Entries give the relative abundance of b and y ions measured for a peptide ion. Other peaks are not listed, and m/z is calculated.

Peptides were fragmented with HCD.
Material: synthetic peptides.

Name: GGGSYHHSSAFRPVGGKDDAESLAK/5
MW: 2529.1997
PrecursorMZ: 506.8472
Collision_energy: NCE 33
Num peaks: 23
115.050 752 b2
147.113 999 y1
172.072 148 b3
218.150 687 y2
331.234 117 y3
418.266 585 y4
544.731 136 b11++
545.772 164 y11++
547.309 511 y5
554.293 193 y16+++
583.304 320 y17+++
612.315 459 y18+++
618.346 678 y6
643.833 142 y13++
658.001 719 y19+++
671.308 172 b13++
703.687 255 y20+++
720.842 193 b14++
733.373 381 y7
749.353 223 b15++
848.400 383 y8
874.452 144 y17++
917.968 166 y18++

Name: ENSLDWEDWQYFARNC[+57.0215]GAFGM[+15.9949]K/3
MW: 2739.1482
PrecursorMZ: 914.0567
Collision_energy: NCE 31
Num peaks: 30
147.113 374 y1
244.093 856 b2
294.148 253 y2
331.125 835 b3
351.170 579 y3
444.209 57 b4
498.238 377 y4
528.739 89 y9++
559.236 209 b5
564.258 175 y10++
569.275 68 y5
626.297 146 y6
637.792 257 y11++
719.324 406 y12++
745.315 119 b6
783.353 388 y13++
786.327 81 y7
876.393 836 y14++
900.370 166 y8
933.906 831 y15++
998.427 986 y16++
1056.471 114 y9
1091.467 837 y17++
1127.508 166 y10
1148.981 999 y18++
1205.523 272 y19++
1249.039 214 y20++
1274.577 224 y11
1437.640 159 y12
1565.699 71 y13

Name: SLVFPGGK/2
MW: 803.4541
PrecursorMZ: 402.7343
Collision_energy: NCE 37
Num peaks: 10
147.113 145 y1
179.608 8 y4++
201.123 245 b2
204.134 147 y2
261.156 229 y3
300.192 8 b3
358.208 999 y4
359.218 102 y7++
505.277 156 y5
604.345 45 y6

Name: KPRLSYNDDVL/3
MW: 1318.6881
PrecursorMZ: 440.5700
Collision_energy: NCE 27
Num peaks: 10
132.102 375 y1
231.170 21 y2
430.243 32 b7++
487.756 118 b8++
545.270 999 b9++
594.804 226 b10++
745.436 13 b6
859.478 10 b7
974.505 11 b8
1089.532 127 b9

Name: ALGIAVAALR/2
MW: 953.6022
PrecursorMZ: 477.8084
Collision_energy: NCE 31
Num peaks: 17
175.119 98 y1
185.128 562 b2
242.150 796 b3
265.176 6 y5++
288.203 46 y2
300.695 6 y6++
355.234 129 b4
357.237 14 y7++
359.240 104 y3
426.271 53 b5
430.277 382 y4
525.340 12 b6
529.346 395 y5
596.377 5 b7
600.383 999 y6
713.467 62 y7
770.488 441 y8

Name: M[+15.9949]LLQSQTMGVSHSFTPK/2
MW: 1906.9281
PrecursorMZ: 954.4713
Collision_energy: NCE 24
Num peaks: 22
244.166 979 y2
261.127 832 b2
345.213 384 y3
374.211 957 b3
502.269 454 b4
579.314 291 y5
589.301 224 b5
767.870 306 y14++
803.405 649 y7
818.408 177 b7
824.412 999 y15++
902.473 248 y8
959.495 786 y9
1090.535 278 y10
1191.583 770 y11
1192.570 399 b11
1319.641 373 y12
1329.629 145 b12
1406.673 984 y13
1534.732 674 y14
1647.816 203 y15
1664.777 325 b15

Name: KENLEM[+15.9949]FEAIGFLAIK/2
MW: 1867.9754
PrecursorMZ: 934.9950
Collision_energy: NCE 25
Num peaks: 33
147.113 492 y1
258.145 105 b2
260.197 828 y2
331.234 783 y3
372.188 270 b3
444.318 371 y4
485.272 394 b4
591.386 198 y5
611.295 66 b10++
614.314 596 b5
639.805 366 b11++
648.408 999 y6
713.340 599 b12++
761.350 329 b6
761.492 260 y7
769.882 475 b13++
805.400 789 b14++
832.529 562 y8
861.942 244 b15++
870.948 180 y15++
908.418 214 b7
961.572 368 y9
1037.461 216 b8
1108.640 321 y10
1221.582 568 b10
1255.676 575 y11
1278.604 248 b11
1384.718 439 y12
1425.672 257 b12
1497.802 85 y13
1538.756 101 b13
1609.793 190 b14
1611.845 225 y14

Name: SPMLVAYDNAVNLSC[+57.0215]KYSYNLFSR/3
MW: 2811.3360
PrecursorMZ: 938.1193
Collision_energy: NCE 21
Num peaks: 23
175.119 27 y1
185.092 47 b2
316.133 163 b3
409.219 27 y3
429.217 428 b4
528.285 511 b5
599.322 234 b6
712.835 46 y11++
762.385 61 b7
799.410 31 y6
826.398 40 y13++
875.933 35 y14++
877.412 48 b8
886.442 52 y7
911.451 68 y15++
968.473 112 y16++
1025.986 209 y17++
1107.518 444 y18++
1143.036 999 y19++
1177.600 112 y9
1192.571 521 y20++
1249.113 117 y21++
1314.633 86 y22++

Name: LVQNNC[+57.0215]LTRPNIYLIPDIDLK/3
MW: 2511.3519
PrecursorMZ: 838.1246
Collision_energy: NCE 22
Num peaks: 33
147.113 75 y1
213.160 428 b2
260.197 204 y2
341.218 331 b3
350.697 33 y6++
407.239 31 y7++
455.261 90 b4
488.308 88 y4
550.287 303 b9++
569.304 145 b5
655.835 164 b11++
700.388 999 y6
707.403 331 y12++
712.377 384 b12++
729.335 56 b6
785.454 622 y13++
793.909 360 b13++
813.472 385 y7
835.977 632 y14++
842.419 180 b7
850.451 381 b14++
892.519 293 y15++
906.993 249 b15++
926.556 333 y8
943.467 77 b8
972.535 258 y16++
1013.033 54 b17++
1029.556 288 y17++
1086.578 849 y18++
1089.619 345 y9
1099.568 162 b9
1150.607 727 y19++
1413.799 158 y12

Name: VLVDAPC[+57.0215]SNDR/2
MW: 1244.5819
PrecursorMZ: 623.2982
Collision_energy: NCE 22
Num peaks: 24
175.119 31 y1
213.160 780 b2
290.146 11 y2
312.228 193 b3
374.656 115 y6++
404.189 15 y3
410.174 82 y7++
427.255 144 b4
467.688 11 y8++
491.221 35 y4
498.292 285 b5
517.222 471 y9++
573.764 105 y10++
595.345 13 b6
651.252 36 y5
748.304 999 y6
755.376 10 b7
819.341 264 y7
842.408 4 b8
934.368 611 y8
956.451 4 b9
1033.437 518 y9
1071.478 4 b10
1146.521 18 y10

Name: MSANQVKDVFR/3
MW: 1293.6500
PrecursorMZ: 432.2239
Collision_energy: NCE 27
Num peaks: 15
175.119 44 y1
219.080 29 b2
322.187 29 y2
332.692 8 y5++
382.227 9 y6++
421.256 57 y3
446.256 24 y7++
503.277 139 y8++
536.283 96 y4
538.796 271 y9++
582.312 999 y10++
664.378 141 y5
763.446 87 y6
891.505 22 y7
1005.548 13 y8

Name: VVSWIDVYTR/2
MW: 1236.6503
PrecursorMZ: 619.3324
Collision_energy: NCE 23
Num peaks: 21
175.119 20 y1
199.144 597 b2
276.167 39 y2
286.176 148 b3
383.708 6 y6++
439.230 104 y3
472.255 66 b4
476.748 37 y7++
520.264 222 y8++
538.298 69 y4
569.798 50 y9++
585.340 65 b5
653.325 399 y5
700.366 25 b6
766.409 439 y6
799.435 15 b7
952.489 166 y7
962.498 5 b8
1039.521 999 y8
1063.546 3 b9
1138.589 32 y9

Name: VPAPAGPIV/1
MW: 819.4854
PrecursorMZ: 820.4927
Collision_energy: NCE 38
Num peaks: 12
197.128 394 b2
231.170 172 y2
268.166 722 b3
328.223 619 y3
365.218 132 b4
385.245 472 y4
436.255 555 b5
456.282 91 y5
493.277 109 b6
553.334 999 y6
624.372 166 y7
721.424 124 y8